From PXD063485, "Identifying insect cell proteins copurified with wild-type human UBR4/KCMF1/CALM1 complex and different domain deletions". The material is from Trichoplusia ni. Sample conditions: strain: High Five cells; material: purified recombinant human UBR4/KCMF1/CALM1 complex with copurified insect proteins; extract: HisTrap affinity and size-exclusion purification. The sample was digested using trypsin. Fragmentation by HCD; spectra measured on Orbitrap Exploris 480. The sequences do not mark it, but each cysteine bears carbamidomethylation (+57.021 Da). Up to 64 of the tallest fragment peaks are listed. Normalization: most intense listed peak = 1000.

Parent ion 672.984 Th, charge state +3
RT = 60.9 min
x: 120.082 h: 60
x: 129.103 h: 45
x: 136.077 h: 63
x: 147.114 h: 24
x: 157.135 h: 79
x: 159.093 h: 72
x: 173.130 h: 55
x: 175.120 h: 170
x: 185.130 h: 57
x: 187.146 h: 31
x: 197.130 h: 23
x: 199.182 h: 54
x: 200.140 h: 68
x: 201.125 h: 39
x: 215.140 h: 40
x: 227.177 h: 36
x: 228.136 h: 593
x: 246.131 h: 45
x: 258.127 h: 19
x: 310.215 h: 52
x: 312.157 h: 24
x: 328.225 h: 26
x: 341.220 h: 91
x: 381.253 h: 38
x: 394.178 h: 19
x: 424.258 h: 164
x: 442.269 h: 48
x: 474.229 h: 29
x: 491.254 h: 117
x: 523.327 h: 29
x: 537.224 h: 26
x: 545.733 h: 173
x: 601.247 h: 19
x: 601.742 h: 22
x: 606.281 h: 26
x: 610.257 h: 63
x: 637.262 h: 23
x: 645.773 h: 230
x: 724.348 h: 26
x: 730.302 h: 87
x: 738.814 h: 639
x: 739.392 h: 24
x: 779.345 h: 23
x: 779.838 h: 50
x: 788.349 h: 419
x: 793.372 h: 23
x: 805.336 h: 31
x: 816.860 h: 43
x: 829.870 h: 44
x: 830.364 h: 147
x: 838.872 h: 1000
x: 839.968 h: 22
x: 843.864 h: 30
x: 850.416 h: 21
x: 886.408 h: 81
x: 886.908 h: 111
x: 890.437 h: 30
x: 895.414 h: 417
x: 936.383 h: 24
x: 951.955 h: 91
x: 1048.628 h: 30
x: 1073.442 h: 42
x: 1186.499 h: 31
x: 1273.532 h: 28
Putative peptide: [+43.0058]-ALLTVWAEHMSEDCRR, probability 85%; or none of these, probability 15%
PTMs: carbamylation on the N-terminus
Share of listed intensity explained: 88%
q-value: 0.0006
Source protein: 60S ribosomal protein L3 (LOC113506956, A0A7E5WYP5)
Protein positions: 101-116
Organism: Trichoplusia ni
Precursor neutral mass: 2015.930 Da
Order taken from the database: H9-E12
Peaks accounted for: 175.12 is y1 +R, 491.25 is y3 +CR, 246.13 is y3++, 606.28 is y4 +D, 545.73 is y8++, 610.26 is y9++ +E, 645.77 is y10++ +A, 738.81 is y11++ +W, 788.35 is y12++ +V, 838.87 is y13++ +T, 895.41 is y14++ +L, 951.96 is y15++ +L, 228.14 is b2 +[+43.0058]-AL, 341.22 is b3 +L, 442.27 is b4 +T, 843.86 is b14++, 474.23 is y3-NH3, 805.34 is y6-NH3, 537.22 is y8-NH3++, 601.25 is y9-H2O++, 601.74 is y9-NH3++, 637.26 is y10-NH3++, 730.30 is y11-NH3++, 779.35 is y12-H2O++, 779.84 is y12-NH3++, 829.87 is y13-H2O++, 830.36 is y13-NH3++, 886.41 is y14-H2O++, 886.91 is y14-NH3++, 424.26 is b4-H2O, 523.33 is b5-H2O, 200.14 is a2, 173.13 is int(TV-CO), 187.15 is int(LT-CO), 197.13 is int(LT-H2O), 199.18 is int(LL-CO), 201.13 is int(TV), 215.14 is int(LT), 227.18 is int(LL), 258.13 is int(WA), 310.22 is int(LLT-H2O), 328.23 is int(LLT), 159.09 is imm. W